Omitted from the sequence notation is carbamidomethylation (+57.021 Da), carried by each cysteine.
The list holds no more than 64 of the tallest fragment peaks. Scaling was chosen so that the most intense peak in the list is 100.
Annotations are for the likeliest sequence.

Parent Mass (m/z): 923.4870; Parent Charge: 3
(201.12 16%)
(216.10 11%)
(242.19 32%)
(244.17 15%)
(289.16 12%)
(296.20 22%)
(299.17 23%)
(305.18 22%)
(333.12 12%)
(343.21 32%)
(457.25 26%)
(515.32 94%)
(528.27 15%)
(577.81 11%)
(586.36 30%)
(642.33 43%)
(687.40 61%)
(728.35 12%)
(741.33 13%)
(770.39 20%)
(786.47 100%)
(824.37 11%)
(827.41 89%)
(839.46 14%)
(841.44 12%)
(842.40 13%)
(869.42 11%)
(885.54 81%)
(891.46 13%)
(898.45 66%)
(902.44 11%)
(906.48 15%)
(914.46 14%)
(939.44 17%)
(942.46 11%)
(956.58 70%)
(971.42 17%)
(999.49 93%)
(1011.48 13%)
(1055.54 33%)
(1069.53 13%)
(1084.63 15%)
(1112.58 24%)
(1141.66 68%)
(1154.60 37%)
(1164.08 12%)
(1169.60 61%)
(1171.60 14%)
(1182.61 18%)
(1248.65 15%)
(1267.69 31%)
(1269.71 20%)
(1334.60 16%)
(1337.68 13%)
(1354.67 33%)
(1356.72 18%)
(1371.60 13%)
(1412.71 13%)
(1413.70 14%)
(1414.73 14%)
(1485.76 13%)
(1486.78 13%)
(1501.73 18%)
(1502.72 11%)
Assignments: b2+ (201.12) | int. SQ (216.10) | int. LK (242.19) | b3-H2O+ (296.20) | int. QAV (299.17) | y3+ (305.18) | y5+ (515.32) | y6+ (586.36) | b12++ (642.33) | y7+ (687.40) | y8+ (786.47) | y9+ (885.54) | b18++ (942.46) | y10+ (956.58) | b10+ (1069.53) | y11+ (1084.63) | y12+ (1141.66) | y23++ (1164.08) | b11+ (1182.61) | y13+ (1269.71) | y14+ (1356.72) | b13+ (1412.71)
Top hit: ISLKPPGM[+15.9949]DNLTESQGQAVVTAPISAK (99%)
Mods: oxidation on M8 | Formula: C119H202N32O41S | Mass error: -1.2 ppm | Matched intensity: 45% | Backbone bonds with an ion: 16 of 26 | Precursor neutral mass: 2767.439 Da

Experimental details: The sample was prepared from Nasonia vitripennis. Protein digestion was performed with trypsin. The experiment used Q Exactive HF as its mass spectrometer.